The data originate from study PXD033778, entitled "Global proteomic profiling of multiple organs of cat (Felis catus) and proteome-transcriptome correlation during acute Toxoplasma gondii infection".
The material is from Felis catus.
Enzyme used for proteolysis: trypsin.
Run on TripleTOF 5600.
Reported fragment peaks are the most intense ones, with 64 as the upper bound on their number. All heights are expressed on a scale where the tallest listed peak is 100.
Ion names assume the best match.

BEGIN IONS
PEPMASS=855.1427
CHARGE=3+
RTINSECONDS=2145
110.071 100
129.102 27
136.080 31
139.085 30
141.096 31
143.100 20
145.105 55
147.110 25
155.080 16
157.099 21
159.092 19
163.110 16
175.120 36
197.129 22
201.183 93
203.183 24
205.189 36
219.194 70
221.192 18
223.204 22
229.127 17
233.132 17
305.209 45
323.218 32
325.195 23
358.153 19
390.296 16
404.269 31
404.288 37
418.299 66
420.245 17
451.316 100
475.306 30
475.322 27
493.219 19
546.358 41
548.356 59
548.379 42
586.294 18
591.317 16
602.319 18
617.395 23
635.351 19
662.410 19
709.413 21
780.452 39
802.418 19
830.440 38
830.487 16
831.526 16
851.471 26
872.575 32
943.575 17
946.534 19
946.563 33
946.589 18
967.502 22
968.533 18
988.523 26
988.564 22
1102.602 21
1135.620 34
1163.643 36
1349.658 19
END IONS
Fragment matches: 451.316 [y1 +K(itraq8)], 709.413 [y3 +EE], 780.452 [y4 +A], 851.471 [y5 +A], 988.523 [y6 +H], 418.299 [b1 +(itraq8)-L], 546.358 [b2 +Q], 617.395 [b3 +A], 831.526 [b5 +TL], 946.563 [b6 +D], 390.296 [a1], 110.071 [H immonium]
Proposed peptide: (itraq8)-LQATLDMQSGIIHAAEEK(itraq8) [0.99]
Calculated mass: 2562.3937 Da
Mass error: +4.9 ppm
Matched intensity: 26%
Bonds covered: 10 of 17
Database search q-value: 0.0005
Source protein: PCI domain-containing protein (PSMD11, A0ABI7XZ17)
Residues: 206-223
Species: Felis catus
Measured neutral mass: 2562.406 Da
Order not shown by the fragments: T4-L5, M7-I12